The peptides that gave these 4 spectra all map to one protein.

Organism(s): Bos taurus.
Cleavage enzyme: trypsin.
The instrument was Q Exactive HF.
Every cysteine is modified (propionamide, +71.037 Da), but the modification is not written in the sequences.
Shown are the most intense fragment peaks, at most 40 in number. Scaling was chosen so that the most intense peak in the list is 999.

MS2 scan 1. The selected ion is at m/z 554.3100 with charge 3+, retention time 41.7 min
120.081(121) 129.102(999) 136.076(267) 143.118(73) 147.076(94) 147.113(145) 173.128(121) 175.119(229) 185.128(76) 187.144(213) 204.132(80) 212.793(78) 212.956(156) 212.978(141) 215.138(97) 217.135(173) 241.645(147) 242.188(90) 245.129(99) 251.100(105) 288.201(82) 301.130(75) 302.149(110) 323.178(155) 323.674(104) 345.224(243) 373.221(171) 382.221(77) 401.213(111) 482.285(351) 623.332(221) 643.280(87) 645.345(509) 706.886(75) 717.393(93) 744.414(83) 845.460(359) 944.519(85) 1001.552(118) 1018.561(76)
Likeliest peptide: SSLKPFGVTVYHGLR 99%
What each peak is:
- y1, 175.119
- y2, 288.201
- y3, 345.224
- y4, 482.285
- y4++, 241.645
- y5, 645.345
- y5++, 323.178
- y6, 744.414
- y7, 845.460
- y8, 944.519
- y9, 1001.552
- y11++, 623.332
- b7, 717.393
- a2, 147.076
- internal PF-CO, 217.135
- internal LK, 242.188
- internal PF, 245.129
- internal YH, 301.130
- internal PFG, 302.149
- internal KPF, 373.221
- imm. F, 120.081
- imm. Y, 136.076

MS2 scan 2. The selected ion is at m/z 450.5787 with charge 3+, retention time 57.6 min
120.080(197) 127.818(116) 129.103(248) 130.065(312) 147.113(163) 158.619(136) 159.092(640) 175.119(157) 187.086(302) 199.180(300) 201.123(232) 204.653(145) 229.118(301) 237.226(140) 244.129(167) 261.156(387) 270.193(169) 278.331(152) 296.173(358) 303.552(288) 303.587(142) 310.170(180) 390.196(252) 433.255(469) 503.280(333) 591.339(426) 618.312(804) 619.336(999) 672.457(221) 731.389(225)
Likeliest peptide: RLYWLDIENK 99%
What each peak is:
- y1, 147.113
- y2, 261.156
- y3, 390.196
- y4, 503.280
- y5, 618.312
- y6, 731.389
- b2, 270.193
- b3, 433.255
- b4, 619.336
- b4++, 310.170
- y1-H2O, 129.103
- y2-NH3, 244.129
- y3-NH3++, 187.086
- a4, 591.339
- internal LD-CO, 201.123
- internal LD, 229.118
- imm. W, 159.092

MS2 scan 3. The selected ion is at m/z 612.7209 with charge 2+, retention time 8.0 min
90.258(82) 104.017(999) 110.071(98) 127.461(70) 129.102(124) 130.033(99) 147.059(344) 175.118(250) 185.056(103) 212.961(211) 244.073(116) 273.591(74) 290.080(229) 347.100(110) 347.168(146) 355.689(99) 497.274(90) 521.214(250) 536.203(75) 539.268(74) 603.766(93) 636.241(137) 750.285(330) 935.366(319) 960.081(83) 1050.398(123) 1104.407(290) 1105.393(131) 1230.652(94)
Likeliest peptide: CDGQNDCGDR 99%
What each peak is:
- y1, 175.118
- y3, 347.168
- y4, 521.214
- y5, 636.241
- y6, 750.285
- y8, 935.366
- y9, 1050.398
- b2, 290.080
- b3, 347.100
- a1, 147.059

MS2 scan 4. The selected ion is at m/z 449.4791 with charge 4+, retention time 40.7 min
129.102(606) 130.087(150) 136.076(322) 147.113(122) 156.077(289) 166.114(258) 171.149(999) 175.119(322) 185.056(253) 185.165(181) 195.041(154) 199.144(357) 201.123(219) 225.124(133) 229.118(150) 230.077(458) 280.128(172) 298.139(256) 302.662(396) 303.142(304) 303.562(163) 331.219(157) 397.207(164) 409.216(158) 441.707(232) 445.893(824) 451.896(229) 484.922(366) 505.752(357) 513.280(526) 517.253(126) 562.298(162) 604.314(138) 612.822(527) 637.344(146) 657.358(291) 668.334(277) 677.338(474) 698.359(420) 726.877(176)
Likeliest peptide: DNIVETIKYDGTDRR 99%
What each peak is:
- y1, 175.119
- y2, 331.219
- y2++, 166.114
- y5, 604.314
- y5++, 302.662
- y7++, 441.707
- y8++, 505.752
- y9++, 562.298
- y10++, 612.822
- y11++, 677.338
- y11+++, 451.896
- y12++, 726.877
- y12+++, 484.922
- b2, 230.077
- y11-H2O++, 668.334
- internal VE-CO, 201.123
- internal VE, 229.118
- imm. Y, 136.076

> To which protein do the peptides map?
Low-density lipoprotein receptor-related protein 2 (LRP2, F1N6H1).